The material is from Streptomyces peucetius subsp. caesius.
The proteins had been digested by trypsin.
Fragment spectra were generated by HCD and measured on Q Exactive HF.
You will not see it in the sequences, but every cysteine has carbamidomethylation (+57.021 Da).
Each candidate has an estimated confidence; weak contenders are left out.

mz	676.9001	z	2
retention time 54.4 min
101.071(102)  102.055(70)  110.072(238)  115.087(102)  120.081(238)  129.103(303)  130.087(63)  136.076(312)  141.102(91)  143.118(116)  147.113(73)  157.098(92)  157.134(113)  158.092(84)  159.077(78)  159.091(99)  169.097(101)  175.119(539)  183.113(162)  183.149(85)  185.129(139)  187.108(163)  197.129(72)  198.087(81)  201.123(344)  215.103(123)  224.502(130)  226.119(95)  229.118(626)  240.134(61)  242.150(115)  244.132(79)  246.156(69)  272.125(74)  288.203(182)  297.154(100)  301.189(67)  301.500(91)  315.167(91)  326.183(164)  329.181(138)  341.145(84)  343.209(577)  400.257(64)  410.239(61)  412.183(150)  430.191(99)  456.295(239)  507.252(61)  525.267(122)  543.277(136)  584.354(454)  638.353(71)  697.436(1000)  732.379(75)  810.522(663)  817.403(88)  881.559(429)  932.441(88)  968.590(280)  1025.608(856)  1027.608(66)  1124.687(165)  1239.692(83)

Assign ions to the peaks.
  175.119 y1
  246.156 y2
  343.209 y3
  456.295 y4
  584.354 y5
  697.436 y6
  810.522 y7
  881.559 y8
  968.590 y9
  1025.608 y10
  1124.687 y11
  229.118 b2
  543.277 b6
  158.092 y1-NH3
  326.183 y3-NH3
  525.267 b6-H2O
  638.353 b7-H2O
  201.123 a2
  129.103 int VG-CO
  141.102 int PA-CO
  157.098 int VG
  157.134 int AI-CO
  159.077 int SA
  169.097 int PA
  185.129 int AI
  187.108 int DV-CO
  215.103 int DV
  226.119 int VGS-H2O
  242.150 int LQ
  244.132 int VGS
  272.125 int DVG
  315.167 int VGSA
  329.181 int GSAI
  410.239 int QIPA
  101.071 immonium Q

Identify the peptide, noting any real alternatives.
IDVGSAILQIPAR [99%]

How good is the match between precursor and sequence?
Calculation gives m/z 676.8985, hence an error of +2.4 ppm.

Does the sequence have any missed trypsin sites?
No missed cleavages.

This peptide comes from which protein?
LLM class F420-dependent oxidoreductase (OGH68_07025, A0ABY6I5U7), residues 57 to 69.